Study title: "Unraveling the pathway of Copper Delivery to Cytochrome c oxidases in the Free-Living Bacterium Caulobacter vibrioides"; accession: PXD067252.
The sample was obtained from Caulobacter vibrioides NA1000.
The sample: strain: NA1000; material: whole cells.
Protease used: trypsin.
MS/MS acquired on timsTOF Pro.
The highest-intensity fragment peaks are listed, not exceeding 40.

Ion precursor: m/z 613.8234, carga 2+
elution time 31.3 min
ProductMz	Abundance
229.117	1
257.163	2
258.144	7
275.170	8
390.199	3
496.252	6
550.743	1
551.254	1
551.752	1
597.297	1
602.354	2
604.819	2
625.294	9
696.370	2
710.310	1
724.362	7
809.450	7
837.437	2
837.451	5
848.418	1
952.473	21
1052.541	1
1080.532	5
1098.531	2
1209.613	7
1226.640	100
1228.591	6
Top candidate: [Gln->pyro-Glu]-QRLDEVIDQK, probability 99%
Modifications: cyclisation to pyroglutamate on the N-terminus
Chemical formula: C52H87N15O19
Theoretical neutral mass: 1225.6303 Da
Explained intensity: 89%
From protein: Parvulin-like PPIase (CCNA_03163, A0A0H3CAX1)
Position in protein: 80-89
Residues whose order the peaks leave open: Q1-D4
Explained peaks:
| m/z | ion |
|---|---|
| 257.163 | y2-H2O |
| 258.144 | y2-NH3 |
| 275.170 | y2 |
| 390.199 | y3 |
| 496.252 | b4 |
| 597.297 | a5 |
| 602.354 | y5 |
| 604.819 | precursor-H2O++ |
| 625.294 | b5 |
| 696.370 | a6 |
| 724.362 | b6 |
| 809.450 | a7 |
| 837.451 | b7 |
| 952.473 | b8 |
| 1052.541 | a9 |
| 1080.532 | b9 |
| 1226.640 | precursor |